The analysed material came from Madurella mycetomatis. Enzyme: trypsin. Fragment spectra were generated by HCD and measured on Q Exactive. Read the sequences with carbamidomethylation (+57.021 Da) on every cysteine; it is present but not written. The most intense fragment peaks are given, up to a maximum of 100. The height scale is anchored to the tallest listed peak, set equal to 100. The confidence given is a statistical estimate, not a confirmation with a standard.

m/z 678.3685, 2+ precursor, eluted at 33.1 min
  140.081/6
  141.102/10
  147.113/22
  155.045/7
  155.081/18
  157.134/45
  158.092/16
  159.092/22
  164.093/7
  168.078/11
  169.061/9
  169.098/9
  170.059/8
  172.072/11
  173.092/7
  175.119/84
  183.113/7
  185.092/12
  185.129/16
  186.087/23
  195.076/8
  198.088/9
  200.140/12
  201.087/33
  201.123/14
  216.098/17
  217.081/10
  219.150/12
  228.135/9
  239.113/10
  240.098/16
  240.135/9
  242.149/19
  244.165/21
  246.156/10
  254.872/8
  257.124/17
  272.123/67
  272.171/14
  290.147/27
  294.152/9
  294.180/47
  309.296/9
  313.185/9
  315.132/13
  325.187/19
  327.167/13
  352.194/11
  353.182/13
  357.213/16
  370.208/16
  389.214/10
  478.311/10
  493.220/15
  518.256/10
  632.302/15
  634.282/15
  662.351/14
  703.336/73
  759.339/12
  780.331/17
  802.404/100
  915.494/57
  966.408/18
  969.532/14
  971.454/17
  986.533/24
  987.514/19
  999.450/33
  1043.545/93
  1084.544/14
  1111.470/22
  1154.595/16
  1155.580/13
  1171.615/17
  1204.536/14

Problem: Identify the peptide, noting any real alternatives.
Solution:
#1 ALQGAIVANEVDR | near certain

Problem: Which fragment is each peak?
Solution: a2 at 157.13; y1-NH3 at 158.09; y1 at 175.12; b2 at 185.13; internal-QG at 186.09; internal-LQ at 242.15; internal-QGA at 257.12; y2 at 290.15; b3 at 313.19; internal-ANE at 315.13; b4-H2O at 352.19; b4-NH3 at 353.18; b4 at 370.21; y3 at 389.21; y4 at 518.26; y5 at 632.30; y6 at 703.34; y7 at 802.40; y8 at 915.49; y9 at 986.53; y10 at 1043.55; y11-NH3 at 1154.60; y11 at 1171.62

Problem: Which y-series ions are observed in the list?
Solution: y1, y2, y3, y4, y5, y6, y7, y8, y9, y10 and y11.

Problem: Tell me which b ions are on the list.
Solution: b2, b3 and b4.